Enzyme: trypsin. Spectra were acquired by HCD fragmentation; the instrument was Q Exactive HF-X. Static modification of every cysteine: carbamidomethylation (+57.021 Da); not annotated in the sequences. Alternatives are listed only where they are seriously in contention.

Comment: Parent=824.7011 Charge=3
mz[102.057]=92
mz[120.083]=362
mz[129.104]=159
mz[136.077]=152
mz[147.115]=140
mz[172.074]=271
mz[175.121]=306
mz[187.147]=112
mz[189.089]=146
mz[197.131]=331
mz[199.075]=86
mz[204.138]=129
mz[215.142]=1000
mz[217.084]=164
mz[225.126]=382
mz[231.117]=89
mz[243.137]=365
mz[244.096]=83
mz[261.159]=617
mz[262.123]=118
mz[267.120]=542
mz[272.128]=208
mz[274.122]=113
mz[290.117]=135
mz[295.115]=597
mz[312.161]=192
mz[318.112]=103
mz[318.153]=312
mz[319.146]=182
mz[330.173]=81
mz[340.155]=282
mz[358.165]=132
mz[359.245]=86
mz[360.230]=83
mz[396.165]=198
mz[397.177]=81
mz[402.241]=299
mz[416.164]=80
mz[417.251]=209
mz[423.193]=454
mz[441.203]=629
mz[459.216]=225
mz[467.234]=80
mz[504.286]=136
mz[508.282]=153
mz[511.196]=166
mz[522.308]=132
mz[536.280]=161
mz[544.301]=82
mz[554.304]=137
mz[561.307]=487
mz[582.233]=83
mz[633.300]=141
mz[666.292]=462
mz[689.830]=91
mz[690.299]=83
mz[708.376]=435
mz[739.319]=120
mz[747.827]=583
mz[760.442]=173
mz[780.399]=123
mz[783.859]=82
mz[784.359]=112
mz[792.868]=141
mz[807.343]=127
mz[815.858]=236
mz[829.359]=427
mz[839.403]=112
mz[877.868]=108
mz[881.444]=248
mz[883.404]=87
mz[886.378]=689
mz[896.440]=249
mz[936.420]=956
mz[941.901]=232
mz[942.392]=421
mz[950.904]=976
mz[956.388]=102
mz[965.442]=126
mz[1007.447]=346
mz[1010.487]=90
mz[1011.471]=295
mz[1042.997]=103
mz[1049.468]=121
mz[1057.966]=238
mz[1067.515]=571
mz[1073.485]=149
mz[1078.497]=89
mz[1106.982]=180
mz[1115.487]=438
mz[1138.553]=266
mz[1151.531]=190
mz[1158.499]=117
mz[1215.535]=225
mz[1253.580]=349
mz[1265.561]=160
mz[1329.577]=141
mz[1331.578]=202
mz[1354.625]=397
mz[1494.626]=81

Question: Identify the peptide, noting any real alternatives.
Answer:
- ELDTLENYYGSNHPENEYER: 99%

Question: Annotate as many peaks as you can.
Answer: {"y1": 175.121, "y3": 467.234, "y7": 936.420, "y8": 1073.485, "y11": 1331.578, "y11 2+": 666.292, "y12 2+": 747.827, "y13 2+": 829.359, "y14 2+": 886.378, "y15 2+": 950.904, "y16 2+": 1007.447, "y17 2+": 1057.966, "y18 2+": 1115.487, "b2": 243.137, "b3": 358.165, "b4": 459.216, "y12-NH3 2+": 739.319, "y14-NH3 2+": 877.868, "y15-H2O 2+": 941.901, "y15-NH3 2+": 942.392, "y17-NH3 2+": 1049.468, "y18-NH3 2+": 1106.982, "b2-H2O": 225.126, "b3-H2O": 340.155, "b4-H2O": 441.203, "a1": 102.057, "a2": 215.142, "a3": 330.173, "internal DT-CO": 189.089, "internal DT-H2O": 199.075, "internal DT": 217.084, "internal EN": 244.096, "immonium Y": 136.077}

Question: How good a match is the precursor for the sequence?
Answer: Compared with the calculated m/z (824.6911), the error amounts to +12.2 ppm.